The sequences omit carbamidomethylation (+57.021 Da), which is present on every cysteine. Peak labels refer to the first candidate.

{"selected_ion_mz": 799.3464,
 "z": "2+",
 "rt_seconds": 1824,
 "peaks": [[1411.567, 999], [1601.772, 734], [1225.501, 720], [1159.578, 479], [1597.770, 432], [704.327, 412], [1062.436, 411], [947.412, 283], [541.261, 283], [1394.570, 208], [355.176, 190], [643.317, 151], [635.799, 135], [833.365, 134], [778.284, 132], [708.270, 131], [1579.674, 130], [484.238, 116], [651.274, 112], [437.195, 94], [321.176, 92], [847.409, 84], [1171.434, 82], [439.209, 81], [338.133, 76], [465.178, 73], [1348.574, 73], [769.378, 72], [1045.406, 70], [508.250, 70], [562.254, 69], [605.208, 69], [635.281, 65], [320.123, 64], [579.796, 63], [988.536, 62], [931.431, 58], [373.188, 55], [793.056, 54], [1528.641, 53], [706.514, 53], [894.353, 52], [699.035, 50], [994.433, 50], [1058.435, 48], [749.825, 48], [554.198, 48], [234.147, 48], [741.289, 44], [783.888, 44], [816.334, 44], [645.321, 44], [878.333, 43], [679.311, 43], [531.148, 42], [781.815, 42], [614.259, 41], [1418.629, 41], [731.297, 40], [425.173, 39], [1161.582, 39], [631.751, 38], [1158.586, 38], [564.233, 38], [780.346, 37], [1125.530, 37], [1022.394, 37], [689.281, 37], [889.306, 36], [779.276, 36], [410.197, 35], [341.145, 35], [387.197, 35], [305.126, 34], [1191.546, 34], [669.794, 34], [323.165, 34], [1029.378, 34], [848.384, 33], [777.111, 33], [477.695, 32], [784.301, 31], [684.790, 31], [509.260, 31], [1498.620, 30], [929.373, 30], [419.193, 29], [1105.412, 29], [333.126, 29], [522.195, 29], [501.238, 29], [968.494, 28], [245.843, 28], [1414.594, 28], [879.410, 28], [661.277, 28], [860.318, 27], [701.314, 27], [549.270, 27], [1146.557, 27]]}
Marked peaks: {"234.147": "y2 +SK", "321.176": "y3 +S", "484.238": "y4 +Y", "541.261": "y5 +G", "704.327": "y6 +Y", "833.365": "y7 +E", "947.412": "y8 +N", "1062.436": "y9 +D", "1225.501": "y10 +Y", "1411.567": "y11 +W", "1498.620": "y12 +S", "373.188": "b3 +VSW", "651.274": "b5 +YD", "894.353": "b7 +NE", "816.334": "y7-17", "1045.406": "y9-17", "1394.570": "y11-17", "741.289": "y12-17^2+", "355.176": "b3-18", "320.123": "YSS-18 internal", "338.133": "YSS internal", "465.178": "WYD internal"}
Leading candidate: VSWYDNEYGYSSK [confident]
Modifications: none
Molecular formula: C73H96N16O25
Monoisotopic mass: 1596.6733 Da
Explained intensity: 46%
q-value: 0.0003
Peptide ends: one end was not made by the enzyme
Residues whose order the peaks leave open: S12-K13

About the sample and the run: Sample species: Flavobacterium johnsoniae. Digestion of the proteins employed trypsin. The instrument used was timsTOF Pro.